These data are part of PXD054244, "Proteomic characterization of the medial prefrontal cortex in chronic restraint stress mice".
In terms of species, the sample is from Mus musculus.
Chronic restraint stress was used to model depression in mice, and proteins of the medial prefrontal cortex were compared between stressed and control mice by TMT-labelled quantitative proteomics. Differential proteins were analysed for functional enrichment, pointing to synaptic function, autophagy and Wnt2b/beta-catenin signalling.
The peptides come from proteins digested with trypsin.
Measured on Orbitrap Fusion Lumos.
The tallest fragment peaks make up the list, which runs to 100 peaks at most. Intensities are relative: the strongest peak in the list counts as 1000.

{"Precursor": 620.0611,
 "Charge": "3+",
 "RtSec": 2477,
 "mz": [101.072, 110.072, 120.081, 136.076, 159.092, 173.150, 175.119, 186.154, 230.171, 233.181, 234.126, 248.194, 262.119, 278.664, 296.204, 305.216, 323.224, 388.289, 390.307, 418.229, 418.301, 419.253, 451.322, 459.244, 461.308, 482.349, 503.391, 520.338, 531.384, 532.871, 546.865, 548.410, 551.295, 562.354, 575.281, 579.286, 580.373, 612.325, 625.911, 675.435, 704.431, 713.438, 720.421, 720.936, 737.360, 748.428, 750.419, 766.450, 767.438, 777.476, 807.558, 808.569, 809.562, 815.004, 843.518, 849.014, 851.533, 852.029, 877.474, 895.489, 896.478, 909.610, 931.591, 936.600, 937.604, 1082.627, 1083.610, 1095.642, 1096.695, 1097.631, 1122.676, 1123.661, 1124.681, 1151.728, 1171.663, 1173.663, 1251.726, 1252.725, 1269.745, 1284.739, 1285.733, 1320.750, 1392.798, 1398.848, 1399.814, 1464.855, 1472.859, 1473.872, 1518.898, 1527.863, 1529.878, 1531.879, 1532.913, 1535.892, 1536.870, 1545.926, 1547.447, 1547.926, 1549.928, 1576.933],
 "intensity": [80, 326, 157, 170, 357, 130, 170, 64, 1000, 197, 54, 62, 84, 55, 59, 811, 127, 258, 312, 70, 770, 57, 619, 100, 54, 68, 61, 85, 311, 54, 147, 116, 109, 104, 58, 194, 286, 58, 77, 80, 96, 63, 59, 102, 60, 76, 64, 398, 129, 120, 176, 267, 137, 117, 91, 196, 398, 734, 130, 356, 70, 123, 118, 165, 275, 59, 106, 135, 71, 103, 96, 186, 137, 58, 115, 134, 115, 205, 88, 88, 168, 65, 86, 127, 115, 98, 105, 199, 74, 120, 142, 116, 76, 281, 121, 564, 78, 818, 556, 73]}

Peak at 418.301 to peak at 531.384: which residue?
Gap 113.083: leucine or isoleucine (L/I), residue mass 113.084.

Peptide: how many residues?
It contains 7 residues.

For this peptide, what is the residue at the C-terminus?
K, lysine.

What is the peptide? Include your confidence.
[TMTpro]-LLK[TMTpro]EWEK[TMTpro]
Confidence in the match: almost certain

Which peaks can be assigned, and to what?
451.322 = y1, 766.450 = y3, 895.489 = y4, 720.936 = y6++, 418.301 = b1, 531.384 = b2, 482.349 = b3++, 546.865 = b4++, 704.431 = b6++, 562.354 = y2-H2O, 748.428 = y3-H2O, 877.474 = y4-H2O, 390.307 = a1, 503.391 = a2, 675.435 = internal LK[TMTpro]E, 159.092 = imm W, 305.216 = intact tag

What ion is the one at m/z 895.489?
m/z 895.489, ion y4, the last 4 residues (EWEK), charge 1+.

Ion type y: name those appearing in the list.
y1, y3, y4 and y6.

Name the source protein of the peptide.
Threonine--tRNA ligase 1, cytoplasmic (Tars1, Q9D0R2), residues 306 to 312.

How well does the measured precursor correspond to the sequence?
Theoretical m/z 620.0588; mass error +3.7 ppm.